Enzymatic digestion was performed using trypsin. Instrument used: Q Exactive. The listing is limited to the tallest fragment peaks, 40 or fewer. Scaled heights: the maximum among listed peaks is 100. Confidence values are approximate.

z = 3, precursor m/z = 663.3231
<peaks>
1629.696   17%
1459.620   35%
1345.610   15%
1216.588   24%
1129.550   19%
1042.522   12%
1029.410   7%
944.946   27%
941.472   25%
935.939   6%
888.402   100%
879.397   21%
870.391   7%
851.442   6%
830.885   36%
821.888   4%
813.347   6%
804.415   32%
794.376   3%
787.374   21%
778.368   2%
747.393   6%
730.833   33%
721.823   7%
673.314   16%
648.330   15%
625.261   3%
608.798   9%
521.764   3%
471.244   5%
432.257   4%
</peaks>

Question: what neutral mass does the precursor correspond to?
Mass (neutral) 1986.947 Da, computed as (m/z − 1.00728) × 3.

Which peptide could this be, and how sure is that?
VLDSLDESSTHGVSEDGLK
Confidence: very high

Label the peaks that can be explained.
mz,ion
471.244,y9^2+
521.764,y10^2+
608.798,y12^2+
648.330,y6
673.314,y13^2+
721.823,y14-18^2+
730.833,y14^2+
747.393,y7
778.368,y15-18^2+
787.374,y15^2+
804.415,y8
821.888,y16-18^2+
830.885,y16^2+
879.397,y17-18^2+
888.402,y17^2+
935.939,y18-18^2+
941.472,y9
944.946,y18^2+
1042.522,y10
1129.550,y11
1216.588,y12

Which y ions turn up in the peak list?
y6, y7, y8, y9, y10, y11, y12, y13, y14, y15, y16, y17 and y18.

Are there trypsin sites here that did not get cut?
Count: 0.

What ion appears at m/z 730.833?
m/z 730.833 is due to y14^2+, that is, the last 14 residues (DESSTHGVSEDGLK), charge 2+.